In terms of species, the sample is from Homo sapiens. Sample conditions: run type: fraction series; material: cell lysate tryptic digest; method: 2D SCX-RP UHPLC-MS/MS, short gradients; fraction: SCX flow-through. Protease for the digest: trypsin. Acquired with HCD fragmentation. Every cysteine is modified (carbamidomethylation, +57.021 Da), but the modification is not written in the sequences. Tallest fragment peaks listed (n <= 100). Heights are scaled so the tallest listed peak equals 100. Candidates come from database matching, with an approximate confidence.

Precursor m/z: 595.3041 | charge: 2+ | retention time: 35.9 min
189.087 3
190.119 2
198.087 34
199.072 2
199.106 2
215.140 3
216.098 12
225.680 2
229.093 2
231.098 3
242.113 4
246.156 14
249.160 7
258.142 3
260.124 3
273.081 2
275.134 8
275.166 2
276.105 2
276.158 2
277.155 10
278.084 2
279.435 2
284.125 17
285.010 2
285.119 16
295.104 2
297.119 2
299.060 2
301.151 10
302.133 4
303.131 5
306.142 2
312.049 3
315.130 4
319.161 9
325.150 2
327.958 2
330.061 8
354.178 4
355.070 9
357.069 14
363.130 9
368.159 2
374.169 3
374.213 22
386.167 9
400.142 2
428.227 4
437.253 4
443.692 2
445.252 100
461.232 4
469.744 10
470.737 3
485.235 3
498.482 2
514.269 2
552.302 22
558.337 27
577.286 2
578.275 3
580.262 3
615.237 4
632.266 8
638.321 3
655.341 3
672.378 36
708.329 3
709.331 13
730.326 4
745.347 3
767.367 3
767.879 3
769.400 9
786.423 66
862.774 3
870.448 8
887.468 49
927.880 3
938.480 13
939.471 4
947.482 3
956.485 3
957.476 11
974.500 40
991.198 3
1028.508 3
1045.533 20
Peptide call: [Carbamyl]-TASTNNIAQAR (confident, 99%)
PTMs: carbamylation on the N-terminus; Chemical formula: C46H80N18O19; Matched intensity: 66%; Bonds covered: 9 of 10
Fragment assignments:
- y2+, 246.156
- y3+, 374.213
- y4+, 445.252
- y5+, 558.337
- y6+, 672.378
- y7+, 786.423
- y8+, 887.468
- y9+, 974.500
- y10+, 1045.533
- b2+, 216.098
- b3+, 303.131
- b6+, 632.266
- b7+, 745.347
- y4-NH3+, 428.227
- y7-NH3+, 769.400
- y8-NH3+, 870.448
- y9-H2O+, 956.485
- y9-NH3+, 957.476
- y10-NH3+, 1028.508
- y10-H2O++, 514.269
- b2-H2O+, 198.087
- b3-H2O+, 285.119
- b4-H2O+, 386.167
- b6-NH3+, 615.237
- a3+, 275.134
- int. ST, 189.087
- int. NN, 229.093
- int. AST-H2O, 242.113
- int. AST, 260.124
- int. ASTN, 374.169